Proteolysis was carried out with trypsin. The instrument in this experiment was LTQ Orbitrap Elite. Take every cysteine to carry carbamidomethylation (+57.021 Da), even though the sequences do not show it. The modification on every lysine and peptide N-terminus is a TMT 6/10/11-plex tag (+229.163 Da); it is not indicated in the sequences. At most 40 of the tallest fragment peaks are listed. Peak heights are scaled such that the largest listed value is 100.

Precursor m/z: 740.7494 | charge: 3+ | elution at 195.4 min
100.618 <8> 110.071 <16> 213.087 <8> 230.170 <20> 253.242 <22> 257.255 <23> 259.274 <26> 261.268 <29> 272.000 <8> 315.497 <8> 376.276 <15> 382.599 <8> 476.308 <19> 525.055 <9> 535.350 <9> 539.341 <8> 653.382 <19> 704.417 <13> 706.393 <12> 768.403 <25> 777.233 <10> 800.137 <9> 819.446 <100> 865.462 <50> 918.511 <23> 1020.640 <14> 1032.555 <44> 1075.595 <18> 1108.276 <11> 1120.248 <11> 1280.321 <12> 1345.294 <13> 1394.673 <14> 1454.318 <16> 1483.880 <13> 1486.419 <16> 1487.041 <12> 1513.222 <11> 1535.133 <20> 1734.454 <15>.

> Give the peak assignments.
y_1 (376.276), y_2 (539.341), y_3 (653.382), y_4 (768.403), y_5 (865.462), y_7 (1075.595), b_2 (476.308), b_4 (704.417), b_5 (819.446), b_6 (918.511), b_7 (1032.555), internal PD (213.087), cleaved tag (230.170)

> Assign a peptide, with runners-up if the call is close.
VFIDDVNLPLPDNYK
Confidence: 0.99

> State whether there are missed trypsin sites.
Missed sites: 0.

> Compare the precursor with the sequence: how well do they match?
The error is +0.9 ppm, given a calculated m/z of 740.7487.

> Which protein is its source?
Dynein heavy chain, axonemal (MGAL_10B017921, A0A8B6F8K2), residues 3014 to 3028; it is shared, with other genes numbering 1.